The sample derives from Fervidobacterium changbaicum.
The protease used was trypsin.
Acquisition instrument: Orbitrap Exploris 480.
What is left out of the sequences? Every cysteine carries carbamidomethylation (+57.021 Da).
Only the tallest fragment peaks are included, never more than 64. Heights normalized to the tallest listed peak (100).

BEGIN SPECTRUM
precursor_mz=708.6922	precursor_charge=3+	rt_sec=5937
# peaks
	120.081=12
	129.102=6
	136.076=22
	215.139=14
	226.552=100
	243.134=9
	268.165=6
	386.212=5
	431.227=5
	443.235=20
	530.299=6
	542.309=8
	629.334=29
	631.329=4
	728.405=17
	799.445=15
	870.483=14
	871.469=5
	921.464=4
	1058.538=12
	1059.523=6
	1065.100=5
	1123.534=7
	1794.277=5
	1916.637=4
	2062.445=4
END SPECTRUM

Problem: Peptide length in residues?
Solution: 21 residues.

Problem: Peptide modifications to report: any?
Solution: The answer is no.

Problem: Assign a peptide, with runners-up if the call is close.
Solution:
#1 EIYPGLYVMGMAAVSVGGGPR (confidence 0.99)

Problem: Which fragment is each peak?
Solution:
* 386.212 = y4
* 443.235 = y5
* 542.309 = y6
* 629.334 = y7
* 728.405 = y8
* 799.445 = y9
* 870.483 = y10
* 1058.538 = y12
* 243.134 = b2
* 1123.534 = b10
* 215.139 = a2
* 268.165 = int. PGL
* 431.227 = int. IYPG
* 530.299 = int. PGLYV
* 136.076 = imm. Y

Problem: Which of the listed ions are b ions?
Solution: b2 and b10.

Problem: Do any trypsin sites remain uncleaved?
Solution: Missed sites: 0.

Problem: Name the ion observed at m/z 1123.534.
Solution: m/z 1123.534: b10, the first 10 residues (EIYPGLYVMG), charge 1+.

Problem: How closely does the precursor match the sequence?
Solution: theoretical_mz=708.6921; error=+0.2 ppm.